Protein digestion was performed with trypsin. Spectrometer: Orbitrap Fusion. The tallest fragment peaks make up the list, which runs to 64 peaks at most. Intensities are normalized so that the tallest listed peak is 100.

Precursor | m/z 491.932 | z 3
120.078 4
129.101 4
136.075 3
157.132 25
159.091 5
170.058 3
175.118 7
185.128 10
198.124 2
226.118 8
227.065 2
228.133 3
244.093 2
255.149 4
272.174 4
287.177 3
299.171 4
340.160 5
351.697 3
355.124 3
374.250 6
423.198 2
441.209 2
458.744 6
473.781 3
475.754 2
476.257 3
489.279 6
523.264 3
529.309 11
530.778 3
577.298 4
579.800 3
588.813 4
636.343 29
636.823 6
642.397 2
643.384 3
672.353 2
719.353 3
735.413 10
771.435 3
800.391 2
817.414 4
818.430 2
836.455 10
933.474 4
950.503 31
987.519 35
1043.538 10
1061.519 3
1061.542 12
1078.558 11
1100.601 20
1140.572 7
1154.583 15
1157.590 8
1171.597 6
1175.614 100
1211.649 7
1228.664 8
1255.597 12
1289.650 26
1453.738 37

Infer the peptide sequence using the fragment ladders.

The precursor sits at m/z 491.932 with charge 3+, so the neutral mass is 1472.774 Da.

y series read C-terminus first; origin at water plus a proton (19.018):
y1 175.118: +156.100 = R
y3 374.250: +199.132 = possibly A + K (order not shown)
y4 489.279: +115.029 = D
y5 636.343: +147.064 = F
y6 735.413: +99.070 = V
y7 836.455: +101.042 = T
y8 950.503: +114.048 = N
y9 1078.558: +128.055 = Q
y10 1175.614: +97.056 = P
y11 1289.650: +114.036 = N
Subtracting the last y ion from MH+: 184.13 = possibly A + L/I (order not shown)

Reading from the N-terminal end, the b series starts at a proton (1.007):
b2 185.128: +184.121 = possibly A + L/I (order not shown)
b3 299.171: +114.043 = N

Partial sequence: [gap 184.121]NPQNTVFD[gap 199.132]R.

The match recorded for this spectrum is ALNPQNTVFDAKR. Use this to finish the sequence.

184.121 Da is AL, whose residues add up to 184.121.
199.132 Da is AK, whose residues add up to 199.132.
Total: 1472.774 Da calculated, 1472.774 Da from the precursor.

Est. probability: 99%
Fragment annotation: 175.12 = y1 +R, 374.25 = y3 +AK, 489.28 = y4 +D, 636.34 = y5 +F, 735.41 = y6 +V, 836.46 = y7 +T, 950.50 = y8 +N, 475.75 = y8++, 1078.56 = y9 +Q, 1175.61 = y10 +P, 1289.65 = y11 +N, 185.13 = b2 +AL, 299.17 = b3 +N, 933.47 = y8-NH3, 1061.54 = y9-NH3, 530.78 = y9-H2O++, 1157.59 = y10-H2O, 579.80 = y10-NH3++, 636.82 = y11-NH3++, 157.13 = a2, 198.12 = PQ-CO internal, 226.12 = PQ internal, 228.13 = LN internal, 340.16 = NPQ internal, 441.21 = PQNT internal, 120.08 = imm. F